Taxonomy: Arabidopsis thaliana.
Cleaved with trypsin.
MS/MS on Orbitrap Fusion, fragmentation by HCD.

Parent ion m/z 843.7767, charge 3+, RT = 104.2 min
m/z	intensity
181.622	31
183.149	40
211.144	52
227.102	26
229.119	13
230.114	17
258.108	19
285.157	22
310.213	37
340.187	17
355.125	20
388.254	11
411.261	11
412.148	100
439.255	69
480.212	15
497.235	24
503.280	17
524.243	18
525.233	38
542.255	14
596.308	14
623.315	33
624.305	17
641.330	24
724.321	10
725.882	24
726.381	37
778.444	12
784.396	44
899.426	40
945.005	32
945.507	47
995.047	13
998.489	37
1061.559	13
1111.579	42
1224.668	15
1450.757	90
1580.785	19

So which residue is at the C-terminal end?
Lysine, i.e. K.

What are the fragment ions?
y3 +IQK (388.254); y4 +D (503.280); y7 +GSH (784.396); y8 +D (899.426); y9 +V (998.489); y10 +L (1111.579); y11 +I (1224.668); y13 +PE (1450.757); y13^2 (725.882); y17^2 (945.005); b2 +QE (258.108); b5 +NGL (542.255); b6 +V (641.330); b3-NH3 (355.125); b4-NH3 (412.148); b5-H2O (524.243); b5-NH3 (525.233); b6-H2O (623.315); b6-NH3 (624.305); b10-H2O (1061.559); a2 (230.114); int PI-CO (183.149); int PI (211.144); int EP (227.102); int VE (229.119); int NGL (285.157); int LVP (310.213); int PEI (340.187); int PIVE (439.255); y13^2 13C (726.381); y17^2 13C (945.507)

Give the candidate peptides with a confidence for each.
QENGLVPIVEPEILVDGSHDIQK
P(correct): 99%
Alternatives: none

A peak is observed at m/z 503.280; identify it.
Identity of m/z 503.280: y4 - the last 4 residues (DIQK), charge 1+.